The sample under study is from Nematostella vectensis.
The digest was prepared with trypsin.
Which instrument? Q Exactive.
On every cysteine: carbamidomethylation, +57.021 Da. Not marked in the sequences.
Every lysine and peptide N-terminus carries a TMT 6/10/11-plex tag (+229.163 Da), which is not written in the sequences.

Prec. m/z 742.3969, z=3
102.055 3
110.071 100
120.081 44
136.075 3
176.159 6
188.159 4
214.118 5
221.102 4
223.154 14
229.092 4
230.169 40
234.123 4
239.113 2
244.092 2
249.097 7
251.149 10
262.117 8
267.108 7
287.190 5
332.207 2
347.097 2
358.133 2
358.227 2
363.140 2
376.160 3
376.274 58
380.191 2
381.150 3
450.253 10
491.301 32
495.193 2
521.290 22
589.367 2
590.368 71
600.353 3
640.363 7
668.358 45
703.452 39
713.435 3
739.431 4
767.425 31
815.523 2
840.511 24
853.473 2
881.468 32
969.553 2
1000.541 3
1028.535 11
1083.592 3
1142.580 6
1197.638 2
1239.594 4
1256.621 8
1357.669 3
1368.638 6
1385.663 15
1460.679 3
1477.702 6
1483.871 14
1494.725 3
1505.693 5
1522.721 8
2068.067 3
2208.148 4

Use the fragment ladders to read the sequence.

Neutral precursor mass: 2224.169 Da, from m/z 742.3969 at charge 3+.

Starting from water plus a proton (19.018), the y series reads from the C-terminus:
y1 376.274: +357.256 = K(+229.16)
y2 491.301: +115.027 = D
y3 590.368: +99.067 = V
y4 703.452: +113.084 = L/I
y5 840.511: +137.059 = H
y6 969.553: +129.042 = E
y7 1083.592: +114.039 = N
y8 1197.638: +114.046 = N
How far from the last y ion to MH+? 1027.54 = a gap that this step does not resolve

Stepping through the b ions from the N-terminus, beginning from a proton (1.007):
b1 287.190: +286.183 = G with the terminal +229.16
b2 450.253: +163.063 = Y
b3 521.290: +71.037 = A
b4 668.358: +147.068 = F
b5 767.425: +99.067 = V
b6 881.468: +114.043 = N
b7 1028.535: +147.067 = F
b8 1142.580: +114.045 = N
b9 1256.621: +114.041 = N
b10 1385.663: +129.042 = E
b11 1522.721: +137.058 = H

Match: GYAFVNFNNEHIVDK, calculated mass 2224.168 Da. Note that the steps do not separate L from I.

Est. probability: 99%
Assigned peaks: {"102.055": "imm E", "110.071": "imm H", "120.081": "imm F", "136.075": "imm Y", "214.118": "int. VN", "223.154": "int. HI-CO", "229.092": "int. NN", "230.169": "cleaved tag", "234.123": "int. NF-CO", "239.113": "int. EH-CO", "244.092": "int. NE", "249.097": "int. EH-H2O", "251.149": "int. HI", "262.117": "int. NF", "267.108": "int. EH", "287.190": "b1", "358.133": "int. NNE", "363.140": "int. NEH-H2O", "376.160": "int. NFN", "376.274": "y1", "380.191": "int. EHI", "381.150": "int. NEH", "450.253": "b2", "491.301": "y2", "495.193": "int. NNEH", "521.290": "b3", "590.368": "y3", "640.363": "a4", "668.358": "b4", "703.452": "y4", "739.431": "a5", "767.425": "b5", "840.511": "y5", "853.473": "a6", "881.468": "b6", "969.553": "y6", "1000.541": "a7", "1028.535": "b7", "1083.592": "y7", "1142.580": "b8", "1197.638": "y8", "1239.594": "b9-NH3", "1256.621": "b9", "1357.669": "a10", "1368.638": "b10-NH3", "1385.663": "b10", "1494.725": "a11", "1505.693": "b11-NH3", "1522.721": "b11"}